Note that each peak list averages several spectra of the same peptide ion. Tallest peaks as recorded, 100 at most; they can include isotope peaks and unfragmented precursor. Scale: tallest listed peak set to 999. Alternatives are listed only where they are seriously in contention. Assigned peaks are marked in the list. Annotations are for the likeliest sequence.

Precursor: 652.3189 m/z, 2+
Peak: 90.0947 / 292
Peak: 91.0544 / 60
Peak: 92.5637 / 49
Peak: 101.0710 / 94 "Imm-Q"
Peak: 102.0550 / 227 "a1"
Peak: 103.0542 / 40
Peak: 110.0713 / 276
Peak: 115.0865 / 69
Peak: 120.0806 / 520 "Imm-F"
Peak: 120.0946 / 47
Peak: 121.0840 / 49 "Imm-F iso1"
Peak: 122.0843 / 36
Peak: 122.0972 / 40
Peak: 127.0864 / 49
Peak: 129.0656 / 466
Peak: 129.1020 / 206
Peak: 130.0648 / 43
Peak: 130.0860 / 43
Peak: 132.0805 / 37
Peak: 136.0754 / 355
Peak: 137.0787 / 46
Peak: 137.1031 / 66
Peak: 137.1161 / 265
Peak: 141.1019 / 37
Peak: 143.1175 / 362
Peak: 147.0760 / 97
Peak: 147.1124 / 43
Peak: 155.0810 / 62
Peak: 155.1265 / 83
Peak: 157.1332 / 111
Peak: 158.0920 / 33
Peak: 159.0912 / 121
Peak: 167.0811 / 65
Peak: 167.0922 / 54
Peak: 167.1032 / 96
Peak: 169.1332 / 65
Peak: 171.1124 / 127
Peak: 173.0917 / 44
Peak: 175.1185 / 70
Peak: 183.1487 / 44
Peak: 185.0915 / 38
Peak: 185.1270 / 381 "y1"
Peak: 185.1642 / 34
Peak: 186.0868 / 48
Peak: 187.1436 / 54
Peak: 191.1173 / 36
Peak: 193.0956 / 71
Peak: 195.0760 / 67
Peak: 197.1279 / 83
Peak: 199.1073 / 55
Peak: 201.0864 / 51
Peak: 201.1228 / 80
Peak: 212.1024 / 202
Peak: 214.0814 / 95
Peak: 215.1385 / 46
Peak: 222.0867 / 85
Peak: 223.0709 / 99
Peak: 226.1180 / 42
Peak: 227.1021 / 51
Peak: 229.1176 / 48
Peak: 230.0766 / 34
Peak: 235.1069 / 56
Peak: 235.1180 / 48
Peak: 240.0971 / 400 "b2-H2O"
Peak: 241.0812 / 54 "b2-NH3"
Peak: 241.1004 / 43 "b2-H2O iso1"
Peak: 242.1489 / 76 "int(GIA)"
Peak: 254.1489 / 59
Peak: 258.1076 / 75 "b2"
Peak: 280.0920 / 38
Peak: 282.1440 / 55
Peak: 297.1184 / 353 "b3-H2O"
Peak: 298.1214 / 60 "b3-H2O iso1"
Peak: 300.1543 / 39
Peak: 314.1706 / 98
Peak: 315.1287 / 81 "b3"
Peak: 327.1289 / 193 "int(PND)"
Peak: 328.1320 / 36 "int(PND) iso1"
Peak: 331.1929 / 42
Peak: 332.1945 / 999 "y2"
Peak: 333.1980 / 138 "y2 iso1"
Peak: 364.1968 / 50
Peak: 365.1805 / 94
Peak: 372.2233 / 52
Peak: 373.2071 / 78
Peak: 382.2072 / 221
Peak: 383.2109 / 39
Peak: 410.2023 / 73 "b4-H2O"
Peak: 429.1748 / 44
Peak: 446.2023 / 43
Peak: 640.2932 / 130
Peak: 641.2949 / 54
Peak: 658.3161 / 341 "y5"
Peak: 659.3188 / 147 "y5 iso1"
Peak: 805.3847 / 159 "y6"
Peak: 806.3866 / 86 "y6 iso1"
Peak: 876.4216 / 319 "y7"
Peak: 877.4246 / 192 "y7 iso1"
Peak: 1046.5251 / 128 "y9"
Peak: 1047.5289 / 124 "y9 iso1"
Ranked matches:
  EQGIAFPNDFR[+10.0083] (0.99)
Calculated monoisotopic mass: 1302.6232 Da
Matched intensity: 45%
From protein: Lysine--tRNA ligase (lysS, P0A8N3)
Protein's organism: Escherichia coli

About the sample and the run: Organism(s): Escherichia coli. Fragmentation was carried out by HCD.